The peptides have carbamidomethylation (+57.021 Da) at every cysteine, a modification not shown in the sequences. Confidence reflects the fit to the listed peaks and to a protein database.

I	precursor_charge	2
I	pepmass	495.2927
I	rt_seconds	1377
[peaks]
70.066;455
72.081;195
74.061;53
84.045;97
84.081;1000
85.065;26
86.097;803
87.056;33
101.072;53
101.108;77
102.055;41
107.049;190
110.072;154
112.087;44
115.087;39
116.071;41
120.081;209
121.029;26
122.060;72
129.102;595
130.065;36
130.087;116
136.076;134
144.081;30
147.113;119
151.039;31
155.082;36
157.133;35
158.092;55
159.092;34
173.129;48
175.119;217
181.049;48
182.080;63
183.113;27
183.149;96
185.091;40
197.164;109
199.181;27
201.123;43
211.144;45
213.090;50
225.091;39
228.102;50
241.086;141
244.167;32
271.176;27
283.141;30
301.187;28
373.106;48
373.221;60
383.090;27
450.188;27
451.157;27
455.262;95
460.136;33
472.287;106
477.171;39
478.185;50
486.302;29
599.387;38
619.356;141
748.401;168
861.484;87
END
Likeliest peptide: KIEFPSLR
Chance of being right: 99%
Precursor error: +0.3 ppm; Matched intensity: 52%; Bonds covered: 5 of 7; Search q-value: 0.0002; Source protein: 26S proteasome regulatory subunit 6B homolog (RPT3, P33298); Residues: 337-344; Protein's organism: Saccharomyces cerevisiae; Order not shown by the fragments: P5-L7
Fragment ions: 84.081 [K-NH3 immonium], 86.097 [L/I immonium], 70.066 [P immonium], 175.119 [y1], 120.081 [F immonium], 748.401 [y6], 619.356 [y5], 472.287 [y4], 84.045 [E-H2O immonium], 455.262 [y4-NH3], 861.484 [y7], 101.108 [a1], 158.092 [y1-NH3], 112.087 [R-NH3 immonium], 102.055 [E immonium], 271.176 [y2-NH3]

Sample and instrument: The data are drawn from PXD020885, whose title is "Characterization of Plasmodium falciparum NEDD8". The material is from Saccharomyces cerevisiae. The sample: strain: BY4741; material: anti-HA immunoprecipitate of cell lysate; genotype: rub1 deletion expressing HA-tagged P. falciparum NEDD8; treatment: anti-HA immunoprecipitation; medium: YPD; extract: in-gel tryptic digest. Enzyme: trypsin. Run on Q Exactive HF, fragmented with HCD.